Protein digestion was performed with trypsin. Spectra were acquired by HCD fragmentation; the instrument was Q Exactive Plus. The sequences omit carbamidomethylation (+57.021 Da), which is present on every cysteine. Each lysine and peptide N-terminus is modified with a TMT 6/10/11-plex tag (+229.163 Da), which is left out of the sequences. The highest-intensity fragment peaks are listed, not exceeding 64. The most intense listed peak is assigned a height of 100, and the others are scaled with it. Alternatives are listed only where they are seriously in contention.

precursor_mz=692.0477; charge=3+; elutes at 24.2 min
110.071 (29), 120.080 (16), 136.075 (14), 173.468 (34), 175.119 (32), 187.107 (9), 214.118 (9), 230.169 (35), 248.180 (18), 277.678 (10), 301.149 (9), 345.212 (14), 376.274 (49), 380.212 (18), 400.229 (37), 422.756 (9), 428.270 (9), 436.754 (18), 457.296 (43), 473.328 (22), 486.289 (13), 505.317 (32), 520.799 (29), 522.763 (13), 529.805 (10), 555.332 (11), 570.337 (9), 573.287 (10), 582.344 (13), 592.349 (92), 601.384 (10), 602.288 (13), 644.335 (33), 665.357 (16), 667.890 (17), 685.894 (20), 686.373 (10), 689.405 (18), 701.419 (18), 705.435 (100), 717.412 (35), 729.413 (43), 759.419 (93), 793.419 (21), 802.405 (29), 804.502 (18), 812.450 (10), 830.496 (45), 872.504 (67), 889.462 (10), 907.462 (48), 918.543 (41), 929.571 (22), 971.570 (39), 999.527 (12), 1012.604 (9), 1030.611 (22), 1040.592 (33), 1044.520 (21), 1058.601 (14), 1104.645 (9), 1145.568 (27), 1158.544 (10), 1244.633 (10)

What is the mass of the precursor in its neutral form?
2073.121 Da, obtained as 3 × (m/z − 1.00728).

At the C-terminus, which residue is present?
Arginine, i.e. R.

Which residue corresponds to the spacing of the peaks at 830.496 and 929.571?
A gap of 99.075 fits valine (V), residue mass 99.068.

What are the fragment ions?
y(1): 175.119
y(5): 665.357
y(6): 793.419
y(7): 907.462
y(8): 1044.520
y(8)++: 522.763
y(9): 1145.568
y(9)++: 573.287
y(10): 1244.633
b(2): 457.296
b(4): 717.412
b(5): 830.496
b(6): 929.571
b(7): 1030.611
b(7)-H2O: 1012.604
precursor-NH3+++: 686.373
immonium H: 110.071
immonium Y: 136.075
intact tag: 230.169

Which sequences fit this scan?
LNPYLVTHNQYLVDR, 99%

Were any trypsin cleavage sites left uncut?
No missed cleavages.

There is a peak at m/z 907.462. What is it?
The peak at m/z 907.462 comes from y(7), that is, the last 7 residues (NQYLVDR), charge 1+.